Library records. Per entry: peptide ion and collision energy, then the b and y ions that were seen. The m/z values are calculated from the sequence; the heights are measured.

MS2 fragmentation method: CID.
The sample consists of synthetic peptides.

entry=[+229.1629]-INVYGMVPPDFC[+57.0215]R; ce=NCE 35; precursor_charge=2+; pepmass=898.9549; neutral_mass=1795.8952
m/z, relative abundance, label
335.1496, 2.0, y2
343.2543, 10.0, b1
457.2972, 23.0, b2
482.2180, 65.0, y3
556.3656, 19.0, b3
597.2449, 5.0, y4
621.2758, 1.0, y10^2
694.2977, 5.0, y5
719.4290, 21.0, b4
776.4504, 23.0, b5
791.3505, 90.0, y6
890.4189, 19.0, y7
907.4909, 45.0, b6
1006.5593, 100.0, b7
1021.4594, 6.0, y8
1078.4808, 20.0, y9
1103.6121, 3.0, b8
1241.5442, 28.0, y10
1315.6918, 36.0, b10
1340.6125, 9.0, y11
1454.6555, 21.0, y12
1622.7909, 2.0, b12

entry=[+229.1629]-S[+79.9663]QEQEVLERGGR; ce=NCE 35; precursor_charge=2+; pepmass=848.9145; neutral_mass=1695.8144
m/z, relative abundance, label
289.1619, 15.0, y3
344.1985, 1.0, y6^2
393.7327, 2.0, y7^2
397.1686, 16.0, b1
445.2630, 73.0, y4
458.2540, 1.0, y8^2
522.2833, 5.0, y9^2
525.2272, 4.0, b2
574.3056, 41.0, y5
586.8046, 7.0, y10^2
650.8339, 34.0, y11^2
654.2697, 47.0, b3
687.3896, 32.0, y6
704.8372, 12.0, b9^2
733.3479, 22.0, b10^2
761.8586, 22.0, b11^2
782.3283, 86.0, b4
786.4581, 100.0, y7
911.3709, 27.0, b5
915.5007, 19.0, y8
1010.4393, 24.0, b6
1043.5592, 70.0, y9
1123.5234, 10.0, b7
1172.6018, 40.0, y10
1252.5660, 43.0, b8
1300.6604, 33.0, y11
1408.6671, 10.0, b9
1465.6886, 2.0, b10
1522.7100, 8.0, b11

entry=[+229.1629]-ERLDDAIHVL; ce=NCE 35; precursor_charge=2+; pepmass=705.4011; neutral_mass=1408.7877
m/z, relative abundance, label
368.2292, 4.0, y3
429.7296, 3.0, b5^2
465.2481, 2.0, b6^2
521.7902, 6.0, b7^2
552.3504, 4.0, y5
590.3196, 100.0, b8^2
639.8538, 56.0, b9^2
667.3774, 3.0, y6
743.4249, 8.0, b4
858.4518, 13.0, b5
929.4890, 3.0, b6
1042.5730, 16.0, b7
1179.6320, 1.0, b8

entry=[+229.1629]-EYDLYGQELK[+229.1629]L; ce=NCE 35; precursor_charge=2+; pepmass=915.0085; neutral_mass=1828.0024
m/z, relative abundance, label
359.2128, 13.0, b1
489.3598, 17.0, y2
522.2761, 9.0, b2
540.3185, 4.0, y7^2
602.4438, 20.0, y3
637.3031, 100.0, b3
654.3741, 1.0, y9^2
731.4865, 11.0, y4
735.9057, 3.0, y10^2
750.3871, 35.0, b4
849.4612, 93.0, b10^2
859.5450, 15.0, y5
916.5665, 2.0, y6
970.4719, 6.0, b6
1079.6299, 26.0, y7
1098.5305, 9.0, b7
1192.7139, 70.0, y8
1227.5731, 16.0, b8
1307.7408, 11.0, y9
1340.6571, 12.0, b9
1470.8042, 11.0, y10

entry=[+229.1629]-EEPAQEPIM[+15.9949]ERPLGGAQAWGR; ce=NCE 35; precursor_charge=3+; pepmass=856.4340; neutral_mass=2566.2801
m/z, relative abundance, label
488.2554, 60.0, b2
784.4039, 20.0, b5
827.9277, 80.0, y15^2
913.4465, 80.0, b6
1012.5323, 40.0, y10
1040.5233, 100.0, y19^2

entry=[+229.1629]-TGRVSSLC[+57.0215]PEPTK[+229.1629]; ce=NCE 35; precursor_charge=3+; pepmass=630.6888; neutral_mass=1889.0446
m/z, relative abundance, label
272.6739, 1.0, b3^2
287.6917, 11.0, y3^2
331.2179, 2.0, b1
365.7241, 1.0, b5^2
376.2757, 14.0, y1
388.2393, 1.0, b2
400.7394, 7.0, y5^2
409.2401, 5.0, b6^2
465.7821, 6.0, b7^2
477.3234, 10.0, y2
480.7547, 10.0, y6^2
537.2968, 5.0, y7^2
544.3405, 2.0, b3
545.7975, 47.0, b8^2
574.3762, 100.0, y3
580.8128, 2.0, y8^2
594.3239, 52.0, b9^2
643.4089, 2.0, b4
658.8452, 73.0, b10^2
703.4188, 4.0, y4
707.3715, 4.0, b11^2
730.4409, 2.0, b5
757.8954, 3.0, b12^2
780.4243, 4.0, y12^2
800.4716, 47.0, y5
930.5570, 6.0, b7
960.5022, 3.0, y6
1073.5863, 6.0, y7
1090.5876, 6.0, b8
1160.6183, 1.0, y8
1316.6830, 5.0, b10

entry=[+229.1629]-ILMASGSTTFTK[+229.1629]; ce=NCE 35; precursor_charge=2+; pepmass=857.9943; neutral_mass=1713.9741
m/z, relative abundance, label
343.2543, 62.0, b1
376.2757, 36.0, y1
456.3383, 82.0, b2
457.2632, 22.0, y6^2
477.3234, 37.0, y2
529.2900, 1.0, y8^2
587.3788, 91.0, b3
624.3918, 32.0, y3
630.3288, 9.0, y10^2
658.4160, 82.0, b4
686.8708, 2.0, y11^2
725.4395, 30.0, y4
745.4479, 49.0, b5
802.4694, 23.0, b6
826.4872, 43.0, y5
889.5015, 20.0, b7
913.5192, 28.0, y6
970.5406, 68.0, y7
990.5491, 11.0, b8
1057.5728, 100.0, y8
1091.5968, 11.0, b9
1128.6099, 91.0, y9
1238.6653, 8.0, b10
1259.6503, 70.0, y10
1339.7129, 16.0, b11
1372.7344, 80.0, y11

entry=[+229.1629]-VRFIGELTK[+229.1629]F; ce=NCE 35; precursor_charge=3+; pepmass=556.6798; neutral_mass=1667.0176
m/z, relative abundance, label
166.0863, 2.0, y1
243.1735, 13.0, b2^2
316.7077, 5.0, b3^2
329.2386, 7.0, b1
369.2416, 3.0, y4^2
373.2498, 8.0, b4^2
401.7605, 14.0, b5^2
433.7629, 1.0, y5^2
466.2818, 100.0, b6^2
485.3397, 5.0, b2
518.8157, 1.0, y7^2
522.8238, 19.0, b7^2
523.3442, 63.0, y2
573.3477, 13.0, b8^2
624.3918, 73.0, y3
632.4081, 1.0, b3
670.4004, 8.0, y9^2
737.4759, 56.0, y4
745.4922, 3.0, b4
751.9766, 11.0, b9^2
802.5137, 3.0, b5
866.5185, 5.0, y5
923.5400, 11.0, y6
931.5563, 16.0, b6
1036.6240, 4.0, y7
1044.6404, 7.0, b7
1145.6880, 5.0, b8
1183.6924, 3.0, y8